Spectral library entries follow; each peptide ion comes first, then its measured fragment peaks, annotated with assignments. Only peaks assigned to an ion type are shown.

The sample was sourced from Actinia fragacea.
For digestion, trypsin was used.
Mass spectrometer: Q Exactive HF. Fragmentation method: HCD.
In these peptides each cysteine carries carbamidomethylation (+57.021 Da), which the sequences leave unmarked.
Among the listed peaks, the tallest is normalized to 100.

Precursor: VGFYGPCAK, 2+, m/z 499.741
Mz 120.080 Int 100 "immonium F"
Mz 129.102 Int 20 "a2+"
Mz 130.086 Int 10 "y1-NH3+"
Mz 133.042 Int 4 "immonium C(cam)"
Mz 136.075 Int 27 "immonium Y"
Mz 147.112 Int 10 "y1+"
Mz 155.081 Int 3 "GP internal"
Mz 157.097 Int 11 "b2+"
Mz 201.122 Int 7 "y2-NH3+"
Mz 258.089 Int 4 "PC internal"
Mz 283.142 Int 15 "FY-CO internal"
Mz 304.164 Int 5 "b3+"
Mz 311.137 Int 3 "FY internal"
Mz 315.110 Int 5 "GPC internal"
Mz 378.179 Int 3 "y3+"
Mz 386.146 Int 3 "GPCA internal"
Mz 475.232 Int 15 "y4+"
Mz 532.252 Int 45 "y5+"
Mz 695.313 Int 28 "y6+"
Mz 842.380 Int 5 "y7+"
Mz 899.403 Int 29 "y8+"
Estimated confidence: firm, 99%